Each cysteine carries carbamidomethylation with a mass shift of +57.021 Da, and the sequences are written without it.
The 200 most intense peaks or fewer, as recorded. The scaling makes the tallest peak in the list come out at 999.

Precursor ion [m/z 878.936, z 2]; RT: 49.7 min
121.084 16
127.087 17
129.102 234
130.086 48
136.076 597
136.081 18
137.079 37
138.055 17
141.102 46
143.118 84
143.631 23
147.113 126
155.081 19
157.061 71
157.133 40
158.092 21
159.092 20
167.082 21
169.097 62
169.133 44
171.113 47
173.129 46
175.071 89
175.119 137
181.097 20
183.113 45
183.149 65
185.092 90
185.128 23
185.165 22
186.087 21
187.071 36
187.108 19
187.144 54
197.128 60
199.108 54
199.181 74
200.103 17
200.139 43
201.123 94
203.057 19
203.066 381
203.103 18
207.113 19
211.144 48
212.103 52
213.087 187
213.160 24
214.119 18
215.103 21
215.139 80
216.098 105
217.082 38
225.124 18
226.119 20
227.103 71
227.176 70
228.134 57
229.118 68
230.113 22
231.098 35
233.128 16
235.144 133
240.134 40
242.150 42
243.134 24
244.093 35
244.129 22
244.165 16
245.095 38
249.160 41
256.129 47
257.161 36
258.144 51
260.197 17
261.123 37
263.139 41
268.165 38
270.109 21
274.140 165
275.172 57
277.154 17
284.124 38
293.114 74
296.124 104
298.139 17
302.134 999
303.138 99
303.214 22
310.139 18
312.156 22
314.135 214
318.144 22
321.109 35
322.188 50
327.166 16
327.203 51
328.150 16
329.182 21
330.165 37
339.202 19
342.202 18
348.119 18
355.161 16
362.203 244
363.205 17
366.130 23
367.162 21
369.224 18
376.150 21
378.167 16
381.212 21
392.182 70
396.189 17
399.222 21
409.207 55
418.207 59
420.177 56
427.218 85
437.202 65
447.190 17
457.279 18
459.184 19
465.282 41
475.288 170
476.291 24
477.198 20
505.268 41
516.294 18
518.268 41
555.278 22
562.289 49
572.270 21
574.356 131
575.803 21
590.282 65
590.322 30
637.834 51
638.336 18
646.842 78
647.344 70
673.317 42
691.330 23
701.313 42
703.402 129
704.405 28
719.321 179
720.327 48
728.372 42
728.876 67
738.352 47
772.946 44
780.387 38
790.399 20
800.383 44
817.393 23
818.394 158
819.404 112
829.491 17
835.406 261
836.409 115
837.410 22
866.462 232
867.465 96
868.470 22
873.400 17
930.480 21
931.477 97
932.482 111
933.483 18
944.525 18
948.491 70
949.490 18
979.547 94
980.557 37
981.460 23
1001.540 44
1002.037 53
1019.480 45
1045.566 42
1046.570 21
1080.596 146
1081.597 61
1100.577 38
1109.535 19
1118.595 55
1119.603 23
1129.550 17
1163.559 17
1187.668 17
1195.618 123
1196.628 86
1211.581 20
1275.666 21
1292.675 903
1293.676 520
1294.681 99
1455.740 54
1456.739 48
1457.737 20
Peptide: SDVYPDTLYEVLSQK
Confidence: high
Chemical formula: C79H121N17O28; Theoretical neutral mass: 1755.8567 Da; Bonds covered: 13 of 14; Order taken from the database: S1-D2
Peak identities: 129.102: y1-H2O, 130.086: y1-NH3, 136.076: imm Y, 137.079: imm Y 13C, 147.113: y1, 173.129: int. LS-CO, 175.071: a2, 183.113: int. LS-H2O, 185.092: int. PD-CO, 185.165: int. VL-CO, 187.108: int. DV-CO, 187.144: int. TL-CO, 197.128: int. TL-H2O, 201.123: int. LS, 203.066: b2, 213.087: int. PD, 213.160: int. VL, 215.103: int. DV, 215.139: int. TL, 216.098: int. SQ, 217.082: int. DT, 229.118: int. EV, 233.128: int. YP-CO, 235.144: int. VY-CO, 249.160: int. LY-CO, 257.161: y2-H2O, 258.144: y2-NH3, 261.123: int. YP, 263.139: int. VY, 274.140: a3, 275.172: y2, 277.154: int. LY, 284.124: b3-H2O, 293.114: int. YE, 296.124: int. PDT-H2O, 302.134: b3, 303.138: b3 13C, 312.156: int. DTL-H2O, 314.135: int. PDT, 329.182: int. LSQ, 330.165: int. DTL, 342.202: int. EVL, 362.203: y3, 363.205: y3 13C, 376.150: int. YPD, 378.167: int. DVY, 392.182: int. YEV, 427.218: int. PDTL, 447.190: b4-H2O, 457.279: y4-H2O, 475.288: y4, 476.291: y4 13C, 477.198: int. YPDT, 505.268: int. LYEV, 574.356: y5, 590.282: int. PDTLY, 637.834: y11-H2O²⁺, 638.336: y11-H2O²⁺ 13C, 646.842: y11²⁺, 647.344: y11²⁺ 13C, 703.402: y6, 704.405: y6 13C, 719.321: int. PDTLYE, 720.327: int. PDTLYE 13C, 728.372: y12²⁺, 728.876: y12²⁺ 13C, 866.462: y7, 867.465: y7 13C, 868.470: y7 13C2, 873.400: b8-H2O, 979.547: y8, 980.557: y8 13C, 1080.596: y9, 1081.597: y9 13C, 1195.618: y10, 1196.628: y10 13C, 1292.675: y11, 1293.676: y11 13C, 1294.681: y11 13C2, 1455.740: y12, 1456.739: y12 13C, 1457.737: y12 13C2

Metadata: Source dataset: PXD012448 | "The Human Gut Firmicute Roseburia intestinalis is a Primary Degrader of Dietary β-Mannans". Sample source (organism): Roseburia intestinalis L1-82. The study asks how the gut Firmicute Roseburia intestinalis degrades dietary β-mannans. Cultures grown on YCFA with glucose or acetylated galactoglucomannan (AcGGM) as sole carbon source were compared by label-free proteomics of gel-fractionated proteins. Sample details: strain: L1-82; genome: PRJNA30005; medium: YCFA with 0.5% acetylated galactoglucomannan; time: mid-exponential phase. The protein sample was treated with trypsin for digestion. The spectra come from Q Exactive, and fragmentation was by HCD.